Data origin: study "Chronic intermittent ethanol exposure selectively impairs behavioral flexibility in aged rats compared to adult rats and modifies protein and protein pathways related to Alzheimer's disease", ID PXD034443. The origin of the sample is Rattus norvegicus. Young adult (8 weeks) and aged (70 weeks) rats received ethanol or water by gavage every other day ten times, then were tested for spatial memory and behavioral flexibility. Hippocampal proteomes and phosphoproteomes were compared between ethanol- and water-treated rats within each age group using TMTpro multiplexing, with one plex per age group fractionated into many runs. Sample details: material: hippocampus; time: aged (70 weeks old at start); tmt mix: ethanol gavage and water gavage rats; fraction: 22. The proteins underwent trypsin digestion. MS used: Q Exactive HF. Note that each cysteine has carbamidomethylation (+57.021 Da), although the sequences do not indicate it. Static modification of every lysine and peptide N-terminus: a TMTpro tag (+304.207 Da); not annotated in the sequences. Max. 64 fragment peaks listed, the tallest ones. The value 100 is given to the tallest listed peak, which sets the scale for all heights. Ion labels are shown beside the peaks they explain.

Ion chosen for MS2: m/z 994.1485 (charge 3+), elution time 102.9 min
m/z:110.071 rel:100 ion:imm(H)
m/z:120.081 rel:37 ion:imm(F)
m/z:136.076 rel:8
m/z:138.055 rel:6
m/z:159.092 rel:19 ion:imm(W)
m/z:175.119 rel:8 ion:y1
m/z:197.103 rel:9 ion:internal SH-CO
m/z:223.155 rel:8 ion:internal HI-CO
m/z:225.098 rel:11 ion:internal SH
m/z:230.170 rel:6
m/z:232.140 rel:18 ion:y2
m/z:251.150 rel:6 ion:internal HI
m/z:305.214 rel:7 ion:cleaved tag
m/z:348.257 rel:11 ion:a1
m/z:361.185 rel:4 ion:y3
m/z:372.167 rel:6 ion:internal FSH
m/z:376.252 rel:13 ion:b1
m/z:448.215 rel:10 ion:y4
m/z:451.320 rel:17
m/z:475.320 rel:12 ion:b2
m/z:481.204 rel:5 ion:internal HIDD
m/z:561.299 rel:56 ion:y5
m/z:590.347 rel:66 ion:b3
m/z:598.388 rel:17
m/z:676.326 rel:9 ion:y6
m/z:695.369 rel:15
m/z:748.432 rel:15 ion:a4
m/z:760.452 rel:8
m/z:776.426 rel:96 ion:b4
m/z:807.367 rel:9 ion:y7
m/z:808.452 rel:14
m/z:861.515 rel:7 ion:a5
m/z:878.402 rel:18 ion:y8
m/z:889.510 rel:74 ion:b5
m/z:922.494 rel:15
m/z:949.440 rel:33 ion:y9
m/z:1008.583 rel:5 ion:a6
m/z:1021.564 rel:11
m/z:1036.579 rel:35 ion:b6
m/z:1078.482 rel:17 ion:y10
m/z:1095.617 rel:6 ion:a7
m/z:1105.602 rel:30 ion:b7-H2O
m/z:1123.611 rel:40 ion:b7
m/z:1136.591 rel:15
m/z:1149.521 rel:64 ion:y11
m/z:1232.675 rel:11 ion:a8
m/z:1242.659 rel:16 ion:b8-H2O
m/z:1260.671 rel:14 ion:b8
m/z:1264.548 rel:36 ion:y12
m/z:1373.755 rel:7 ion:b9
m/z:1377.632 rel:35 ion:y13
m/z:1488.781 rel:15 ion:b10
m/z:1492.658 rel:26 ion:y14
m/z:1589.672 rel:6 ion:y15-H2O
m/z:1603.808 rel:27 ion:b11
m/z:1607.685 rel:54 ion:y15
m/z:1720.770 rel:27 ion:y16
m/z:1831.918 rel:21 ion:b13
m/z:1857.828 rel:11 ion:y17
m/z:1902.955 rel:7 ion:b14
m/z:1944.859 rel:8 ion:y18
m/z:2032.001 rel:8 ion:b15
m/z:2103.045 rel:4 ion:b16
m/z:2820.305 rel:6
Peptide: AVDWIFSHIDDLDAEAAMDISEGR (prob. 0.99)
Modified residues: only the fixed ones
Formula: C124[13C]7H199N31[15N]2O44S
Precursor mass error: -0.3 ppm
Bond coverage: 23 of 23
Source protein: Ubiquitin carboxyl-terminal hydrolase (Usp5, A6ILL7)
Residues: 755-778
Taxon: Rattus norvegicus
Precursor neutral mass: 2979.424 Da